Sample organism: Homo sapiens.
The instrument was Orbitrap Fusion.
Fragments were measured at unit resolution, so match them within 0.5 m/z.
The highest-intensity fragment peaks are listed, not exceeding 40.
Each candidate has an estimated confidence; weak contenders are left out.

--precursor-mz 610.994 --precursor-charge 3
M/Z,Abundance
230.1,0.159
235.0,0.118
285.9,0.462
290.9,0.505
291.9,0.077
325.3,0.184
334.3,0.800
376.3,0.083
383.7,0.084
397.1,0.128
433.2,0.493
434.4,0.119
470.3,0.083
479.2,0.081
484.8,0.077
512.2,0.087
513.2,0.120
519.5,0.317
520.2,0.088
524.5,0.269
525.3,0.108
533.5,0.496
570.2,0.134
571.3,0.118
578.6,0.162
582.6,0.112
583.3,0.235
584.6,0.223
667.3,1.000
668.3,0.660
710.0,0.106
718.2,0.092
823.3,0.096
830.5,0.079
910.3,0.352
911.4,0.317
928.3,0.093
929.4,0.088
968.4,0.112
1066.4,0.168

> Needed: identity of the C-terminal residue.
Lysine (K).

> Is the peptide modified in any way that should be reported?
Yes. What should be reported: a TMT 6/10/11-plex tag on the N-terminus, phosphorylation on S1 and a TMT 6/10/11-plex tag on K12.

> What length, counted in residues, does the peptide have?
12 amino acid residues.

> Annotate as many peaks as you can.
376.3 y1 | 433.2 y2 | 570.2 y3 | 285.9 y3 2+ | 667.3 y4 | 334.3 y4 2+ | 383.7 y5 2+ | 718.2 y11 2+ | 479.2 y11 3+ | 397.1 b1 | 928.3 b6 | 533.5 b7 2+ | 823.3 b5-H2O | 830.5 b6-H3PO4 | 484.8 b7-H3PO4 2+ | 524.5 b7-H2O 2+ | 582.6 b9-H3PO4 2+ or b8 2+ | 578.6 parent-H3PO4 3+ | 434.4 y2 M+1

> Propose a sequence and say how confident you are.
{"(+229.16)-S(+79.97)PFSLSHVPHGK(+229.16)": 0.95}

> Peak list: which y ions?
y1, y2, y3, y4, y5 and y11.

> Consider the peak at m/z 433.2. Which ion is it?
Peak m/z 433.2 -> y2: the last 2 residues (GK), charge 1+.